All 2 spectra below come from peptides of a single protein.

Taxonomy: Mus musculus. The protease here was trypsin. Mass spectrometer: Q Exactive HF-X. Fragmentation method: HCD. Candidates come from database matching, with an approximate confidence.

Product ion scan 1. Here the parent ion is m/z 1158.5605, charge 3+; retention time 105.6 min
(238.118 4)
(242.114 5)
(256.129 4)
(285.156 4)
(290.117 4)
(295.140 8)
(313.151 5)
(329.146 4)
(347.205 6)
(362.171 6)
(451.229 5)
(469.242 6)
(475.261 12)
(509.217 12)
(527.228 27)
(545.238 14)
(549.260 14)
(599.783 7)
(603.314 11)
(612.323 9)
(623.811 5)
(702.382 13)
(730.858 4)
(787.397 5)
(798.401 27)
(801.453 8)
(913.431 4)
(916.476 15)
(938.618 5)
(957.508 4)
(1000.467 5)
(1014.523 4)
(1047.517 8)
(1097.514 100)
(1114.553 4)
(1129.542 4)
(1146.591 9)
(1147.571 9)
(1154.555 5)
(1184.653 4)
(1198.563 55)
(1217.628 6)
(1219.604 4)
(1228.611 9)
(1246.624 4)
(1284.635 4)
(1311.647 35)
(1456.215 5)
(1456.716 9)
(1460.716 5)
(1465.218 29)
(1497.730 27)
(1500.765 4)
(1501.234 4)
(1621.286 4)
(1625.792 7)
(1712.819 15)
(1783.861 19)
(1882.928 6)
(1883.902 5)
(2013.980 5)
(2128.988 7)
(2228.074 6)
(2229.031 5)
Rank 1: TMGPSAPYTLQVVDMVASQWLTPSDWHQTAR
Probability correct: 99%
Fragment assignments:
(238.118 4) [internal-PSA-H2O]
(242.114 5) [internal-GPS]
(256.129 4) [internal-PSA]
(285.156 4) [?]
(290.117 4) [b3]
(295.140 8) [?]
(313.151 5) [internal-GPSA]
(329.146 4) [?]
(347.205 6) [y3]
(362.171 6) [internal-PYT]
(451.229 5) [?]
(469.242 6) [?]
(475.261 12) [y4]
(509.217 12) [?]
(527.228 27) [b6-H2O]
(545.238 14) [b6]
(549.260 14) [y9++]
(599.783 7) [y10++]
(603.314 11) [internal-PYTLQ]
(612.323 9) [y5]
(623.811 5) [?]
(702.382 13) [internal-PYTLQV]
(730.858 4) [?]
(787.397 5) [?]
(798.401 27) [y6]
(801.453 8) [?]
(913.431 4) [y7]
(916.476 15) [?]
(938.618 5) [?]
(957.508 4) [?]
(1000.467 5) [y8]
(1014.523 4) [?]
(1047.517 8) [?]
(1097.514 100) [y9]
(1114.553 4) [y19++]
(1129.542 4) [b11-H2O]
(1146.591 9) [?]
(1147.571 9) [?]
(1154.555 5) [?]
(1184.653 4) [?]
(1198.563 55) [y10]
(1217.628 6) [?]
(1219.604 4) [y21-NH3++]
(1228.611 9) [b12-H2O]
(1246.624 4) [b12]
(1284.635 4) [y22++]
(1311.647 35) [y11]
(1456.215 5) [y25-H2O++]
(1456.716 9) [y25-NH3++]
(1460.716 5) [b14]
(1465.218 29) [y25++]
(1497.730 27) [y12]
(1500.765 4) [y26++]
(1501.234 4) [?]
(1621.286 4) [y29++]
(1625.792 7) [y13]
(1712.819 15) [y14]
(1783.861 19) [y15]
(1882.928 6) [y16]
(1883.902 5) [?]
(2013.980 5) [y17]
(2128.988 7) [y18]
(2228.074 6) [y19]
(2229.031 5) [?]

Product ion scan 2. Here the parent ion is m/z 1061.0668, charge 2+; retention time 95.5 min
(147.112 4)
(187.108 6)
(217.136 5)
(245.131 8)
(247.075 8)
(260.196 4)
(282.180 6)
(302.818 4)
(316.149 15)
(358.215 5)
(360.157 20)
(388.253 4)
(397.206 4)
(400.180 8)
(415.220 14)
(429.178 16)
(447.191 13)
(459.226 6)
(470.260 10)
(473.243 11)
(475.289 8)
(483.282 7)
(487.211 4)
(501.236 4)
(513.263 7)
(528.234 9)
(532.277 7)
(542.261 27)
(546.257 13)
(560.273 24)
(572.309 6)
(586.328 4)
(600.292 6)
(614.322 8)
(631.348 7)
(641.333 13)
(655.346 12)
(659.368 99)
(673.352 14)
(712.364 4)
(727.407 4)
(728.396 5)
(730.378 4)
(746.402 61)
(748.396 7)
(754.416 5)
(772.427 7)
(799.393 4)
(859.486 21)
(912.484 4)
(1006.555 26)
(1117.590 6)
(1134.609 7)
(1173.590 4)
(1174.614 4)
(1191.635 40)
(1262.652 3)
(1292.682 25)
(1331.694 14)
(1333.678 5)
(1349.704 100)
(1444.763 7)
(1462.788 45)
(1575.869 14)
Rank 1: VSLDMLLGTGQFLSPSSQIK
Probability correct: 99%
Fragment assignments:
(147.112 4) [y1]
(187.108 6) [b2]
(217.136 5) [internal-ML-CO]
(245.131 8) [internal-ML]
(247.075 8) [internal-DM]
(260.196 4) [y2]
(282.180 6) [b3-H2O]
(302.818 4) [?]
(316.149 15) [internal-SLD]
(358.215 5) [internal-MLL]
(360.157 20) [internal-LDM]
(388.253 4) [y3]
(397.206 4) [b4-H2O]
(400.180 8) [internal-PSSQ]
(415.220 14) [b4]
(429.178 16) [?]
(447.191 13) [internal-SLDM]
(459.226 6) [?]
(470.260 10) [?]
(473.243 11) [internal-LDML]
(475.289 8) [y4]
(483.282 7) [?]
(487.211 4) [?]
(501.236 4) [?]
(513.263 7) [internal-PSSQI]
(528.234 9) [?]
(532.277 7) [?]
(542.261 27) [?]
(546.257 13) [b5]
(560.273 24) [?]
(572.309 6) [?]
(586.328 4) [?]
(600.292 6) [?]
(614.322 8) [?]
(631.348 7) [?]
(641.333 13) [b6-H2O]
(655.346 12) [?]
(659.368 99) [y6]
(673.352 14) [?]
(712.364 4) [?]
(727.407 4) [?]
(728.396 5) [y7-H2O]
(730.378 4) [?]
(746.402 61) [y7]
(748.396 7) [?]
(754.416 5) [b7-H2O]
(772.427 7) [b7]
(799.393 4) [?]
(859.486 21) [y8]
(912.484 4) [b9-H2O]
(1006.555 26) [y9]
(1117.590 6) [y10-NH3]
(1134.609 7) [y10]
(1173.590 4) [?]
(1174.614 4) [y11-NH3]
(1191.635 40) [y11]
(1262.652 3) [b12]
(1292.682 25) [y12]
(1331.694 14) [y13-H2O]
(1333.678 5) [?]
(1349.704 100) [y13]
(1444.763 7) [b14-H2O]
(1462.788 45) [?]
(1575.869 14) [y15]

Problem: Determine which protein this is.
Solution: BC005685 protein (BC005685, Q99J11).

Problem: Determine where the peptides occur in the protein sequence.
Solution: TMGPSAPYTLQVVDMVASQWLTPSDWHQTAR (115-145), VSLDMLLGTGQFLSPSSQIK (179-198).

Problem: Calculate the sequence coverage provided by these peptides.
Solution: 13% of the sequence (51 out of 404 residues).